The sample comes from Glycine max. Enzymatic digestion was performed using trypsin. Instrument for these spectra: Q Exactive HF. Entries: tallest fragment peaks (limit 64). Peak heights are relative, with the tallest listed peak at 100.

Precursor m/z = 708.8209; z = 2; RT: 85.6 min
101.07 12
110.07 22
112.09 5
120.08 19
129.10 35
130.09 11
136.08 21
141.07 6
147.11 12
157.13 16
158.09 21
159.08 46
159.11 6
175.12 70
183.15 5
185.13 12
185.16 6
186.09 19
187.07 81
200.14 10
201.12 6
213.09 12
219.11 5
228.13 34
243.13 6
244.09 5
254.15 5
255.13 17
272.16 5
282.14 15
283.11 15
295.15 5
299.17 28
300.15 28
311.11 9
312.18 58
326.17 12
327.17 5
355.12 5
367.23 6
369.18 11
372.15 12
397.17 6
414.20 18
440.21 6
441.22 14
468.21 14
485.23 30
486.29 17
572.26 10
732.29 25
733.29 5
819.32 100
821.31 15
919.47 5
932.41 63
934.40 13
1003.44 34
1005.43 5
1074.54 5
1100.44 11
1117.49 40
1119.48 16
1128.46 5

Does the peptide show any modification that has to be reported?
The answer is yes: carbamidomethylation on C8.

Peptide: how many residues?
12 residues in total.

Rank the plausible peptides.
DALNALSC[Carbamidomethyl]MEHR, high

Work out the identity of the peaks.
immonium H at 110.07, immonium R-17 at 112.09, internal AL-28 at 157.13, y1-17 at 158.09, a2 at 159.08, y1 at 175.12, internal AL at 185.13, internal NA at 186.09, b2 at 187.07, internal LN-28 at 200.14, internal LS at 201.12, internal LN at 228.13, a3 at 272.16, b3-18 at 282.14, y2-17 at 295.15, internal ALN at 299.17, b3 at 300.15, y2 at 312.18, b4-17 at 397.17, b4 at 414.20, y3 at 441.22, b5-17 at 468.21, b5 at 485.23, y4 at 572.26, y5 at 732.29, y6 at 819.32, y7 at 932.41, y8 at 1003.44, y9 at 1117.49

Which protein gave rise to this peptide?
glutamate synthase (ferredoxin) (GLYMA_03G128300, A0A368UIE4), residues 124 to 135 (other genes whose proteins hold it: 1).